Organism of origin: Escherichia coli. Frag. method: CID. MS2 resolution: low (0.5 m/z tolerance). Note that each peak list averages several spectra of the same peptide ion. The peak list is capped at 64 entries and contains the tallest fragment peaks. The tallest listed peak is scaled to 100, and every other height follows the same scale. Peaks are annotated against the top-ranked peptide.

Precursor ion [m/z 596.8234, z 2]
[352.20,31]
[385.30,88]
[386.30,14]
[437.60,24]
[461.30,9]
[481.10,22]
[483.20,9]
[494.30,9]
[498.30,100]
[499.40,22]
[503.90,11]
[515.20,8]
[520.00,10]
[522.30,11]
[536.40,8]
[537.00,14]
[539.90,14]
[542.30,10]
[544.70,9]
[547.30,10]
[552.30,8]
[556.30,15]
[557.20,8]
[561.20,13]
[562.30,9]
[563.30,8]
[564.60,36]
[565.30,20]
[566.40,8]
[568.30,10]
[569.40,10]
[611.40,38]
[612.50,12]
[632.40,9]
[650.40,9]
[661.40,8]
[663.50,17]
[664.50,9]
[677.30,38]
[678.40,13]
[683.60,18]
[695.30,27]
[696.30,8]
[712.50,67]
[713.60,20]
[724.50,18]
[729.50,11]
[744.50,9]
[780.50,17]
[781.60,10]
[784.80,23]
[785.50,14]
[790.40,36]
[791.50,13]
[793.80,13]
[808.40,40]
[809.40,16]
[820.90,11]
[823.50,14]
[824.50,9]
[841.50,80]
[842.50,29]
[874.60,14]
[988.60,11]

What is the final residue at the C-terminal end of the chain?
That is arginine (R).

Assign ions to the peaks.
y(3) +PLR = 385.30, y(4) +L = 498.30, y(5) +I = 611.40, y(6) +T = 712.50, y(7) +E = 841.50, y(8) +F = 988.60, b(3) +M[Oxidation]GF = 352.20, b(4) +E = 481.10, b(6) +TI = 695.30, b(7) +L = 808.40, y(7)-18 = 823.50, b(6)-18 = 677.30, b(7)-18 = 790.40, y(3)+i = 386.30, y(4)+i = 499.40, y(5)+i = 612.50, b(6)-18+i = 678.40, b(6)+i = 696.30, y(6)+i = 713.60, b(7)-18+i = 791.50, b(7)+i = 809.40, y(7)+i = 842.50

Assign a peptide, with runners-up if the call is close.
M[Oxidation]GFETILPLR, 0.99

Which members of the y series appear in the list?
y3, y4, y5, y6, y7 and y8.

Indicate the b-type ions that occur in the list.
b3, b4, b6 and b7.

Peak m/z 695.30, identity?
The ion observed at m/z 695.30 is b(6). It represents the first 6 residues (MGFETI), charge 1+.

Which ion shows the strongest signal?
m/z 498.30 represents y(4), namely the last 4 residues (LPLR), charge 1+.